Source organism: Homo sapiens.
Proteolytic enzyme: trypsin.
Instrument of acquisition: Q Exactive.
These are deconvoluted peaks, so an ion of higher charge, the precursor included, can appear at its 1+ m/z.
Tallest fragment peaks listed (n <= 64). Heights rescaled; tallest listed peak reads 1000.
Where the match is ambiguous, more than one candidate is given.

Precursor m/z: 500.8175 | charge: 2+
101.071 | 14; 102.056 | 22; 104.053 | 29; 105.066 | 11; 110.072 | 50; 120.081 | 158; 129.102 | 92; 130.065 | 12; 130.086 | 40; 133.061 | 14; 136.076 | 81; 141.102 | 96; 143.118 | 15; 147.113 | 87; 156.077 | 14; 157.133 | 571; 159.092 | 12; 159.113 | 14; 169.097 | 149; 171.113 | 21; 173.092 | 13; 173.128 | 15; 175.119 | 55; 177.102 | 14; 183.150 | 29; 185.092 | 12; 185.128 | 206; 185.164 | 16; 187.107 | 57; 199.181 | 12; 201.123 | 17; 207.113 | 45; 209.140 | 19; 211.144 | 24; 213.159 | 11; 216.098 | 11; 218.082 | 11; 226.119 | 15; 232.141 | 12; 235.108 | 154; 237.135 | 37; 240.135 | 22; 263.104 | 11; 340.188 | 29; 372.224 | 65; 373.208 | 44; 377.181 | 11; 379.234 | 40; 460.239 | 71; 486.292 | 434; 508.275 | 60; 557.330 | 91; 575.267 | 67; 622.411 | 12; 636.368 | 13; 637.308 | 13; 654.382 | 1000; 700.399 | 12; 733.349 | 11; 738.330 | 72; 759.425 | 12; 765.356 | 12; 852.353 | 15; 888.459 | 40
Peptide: LSTALARLR
Posterior probability: 0.90
Next best: none in contention
Modified residues: none; Bonds covered: 5 of 8; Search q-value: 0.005; Protein's organism: Homo sapiens; Residues whose order the peaks leave open: L1-S2, T3-A4, R7-L8
Ion assignments: 486.292 [b5] | 557.330 [b6] | 175.119 [y1] | 373.208 [b4] | 201.123 [b2] | 173.128 [a2]